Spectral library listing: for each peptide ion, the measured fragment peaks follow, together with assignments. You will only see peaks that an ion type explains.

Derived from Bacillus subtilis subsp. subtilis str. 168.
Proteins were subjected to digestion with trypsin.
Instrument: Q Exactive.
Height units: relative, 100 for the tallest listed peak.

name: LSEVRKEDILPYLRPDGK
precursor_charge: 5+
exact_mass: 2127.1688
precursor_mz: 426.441
mass: [129.102, 130.086, 136.076, 147.113, 173.129, 186.124, 187.108, 189.087, 201.124, 204.135, 217.082, 233.129, 261.124, 416.215, 572.319, 685.400, 742.389, 848.464, 927.504, 929.501, 945.516, 957.501, 1042.591, 1070.582]
h: [33, 11, 20, 14, 19, 8, 7, 11, 21, 59, 11, 45, 16, 8, 11, 40, 40, 69, 7, 18, 100, 86, 70, 6]
ion: ["y1-H2O", "y1-NH3", "Imm-Y", "y1", "a2", "y2-H2O", "y2-NH3", "int. SE-CO", "b2", "y2", "int. SE", "int. PY-CO", "int. PY", "y4", "y5", "y6", "int. PYLRPD", "y7", "y8-H2O", "a8", "y8", "b8", "a9", "b9"]
Chance of being right: 99%

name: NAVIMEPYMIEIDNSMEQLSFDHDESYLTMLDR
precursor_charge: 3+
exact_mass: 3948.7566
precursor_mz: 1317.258
mass: [136.076, 158.092, 175.120, 185.165, 186.087, 213.160, 217.138, 233.129, 245.132, 257.161, 261.091, 261.123, 267.145, 268.129, 284.197, 285.156, 290.146, 392.164, 398.240, 403.229, 529.282, 534.274, 634.289, 635.312, 658.318, 748.391, 998.494, 1127.532, 1242.557, 1379.620, 1728.737]
h: [4, 20, 16, 3, 37, 4, 6, 7, 4, 13, 5, 9, 5, 7, 3, 100, 3, 9, 22, 3, 4, 3, 7, 7, 3, 2, 3, 4, 4, 6, 7]
ion: ["Imm-Y", "a2", "y1", "int. VI-CO", "b2", "int. VI", "int. IM-CO", "int. PY-CO", "int. IM", "a3", "int. ME", "int. PY", "b3-H2O", "b3-NH3", "int. AVI", "b3", "y2", "int. PYM", "b4", "y3", "b5", "y4", "int. PYMIE", "y5", "b6", "y6", "y8", "y9", "y10", "y11", "y14"]
Chance of being right: 99%